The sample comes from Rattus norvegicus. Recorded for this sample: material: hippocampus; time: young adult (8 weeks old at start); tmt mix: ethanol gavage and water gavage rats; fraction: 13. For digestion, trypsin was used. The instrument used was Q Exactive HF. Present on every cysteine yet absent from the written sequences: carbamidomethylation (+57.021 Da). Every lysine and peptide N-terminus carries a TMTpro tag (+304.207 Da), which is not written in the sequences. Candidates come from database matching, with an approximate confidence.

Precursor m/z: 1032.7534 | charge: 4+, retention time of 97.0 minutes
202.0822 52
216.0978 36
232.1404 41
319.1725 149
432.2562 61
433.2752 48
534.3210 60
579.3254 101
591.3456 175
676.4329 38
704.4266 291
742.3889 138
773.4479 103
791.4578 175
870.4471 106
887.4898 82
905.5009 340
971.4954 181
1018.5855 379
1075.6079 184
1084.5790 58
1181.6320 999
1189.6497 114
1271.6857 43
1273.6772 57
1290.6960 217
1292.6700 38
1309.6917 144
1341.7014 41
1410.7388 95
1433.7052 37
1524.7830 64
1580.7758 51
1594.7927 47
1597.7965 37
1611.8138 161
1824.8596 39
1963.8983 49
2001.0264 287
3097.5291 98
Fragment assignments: 202.0822 internal SN; 216.0978 internal NT; 232.1404 y_2+; 319.1725 y_3+; 432.2562 y_4+; 433.2752 b_2+; 534.3210 b_3+; 579.3254 y_5+; 591.3456 b_4+; 676.4329 a_5+; 704.4266 b_5+; 742.3889 y_6+; 773.4479 b_6-H2O+; 791.4578 b_6+; 870.4471 y_7+; 887.4898 b_7-H2O+; 905.5009 b_7+; 971.4954 y_8+; 1018.5855 b_8+; 1075.6079 b_9+; 1084.5790 y_9+; 1181.6320 y_10+; 1189.6497 b_10+; 1273.6772 b_11-NH3+; 1290.6960 b_11+; 1292.6700 y_11-NH3+; 1309.6917 y_11+; 1410.7388 y_12+; 1433.7052 b_12-NH3+; 1524.7830 y_13+; 1580.7758 b_13-NH3+; 1594.7927 y_14-NH3+; 1597.7965 b_13+; 1611.8138 y_14+; 1824.8596 b_15-H2O+
Best candidate: GATGLSNLGNTCFMNSSIQCVSNTQPLTQYFISGR (prob. 99%)
Mods: only the fixed ones; Calculated mass: 4126.9835 Da; Matched intensity: 90%; Bond coverage: 24 of 34; Observed mass: 4126.984 Da; Stretches of unproven order: G1-A2, C12-F13, M14-V21, G34-R35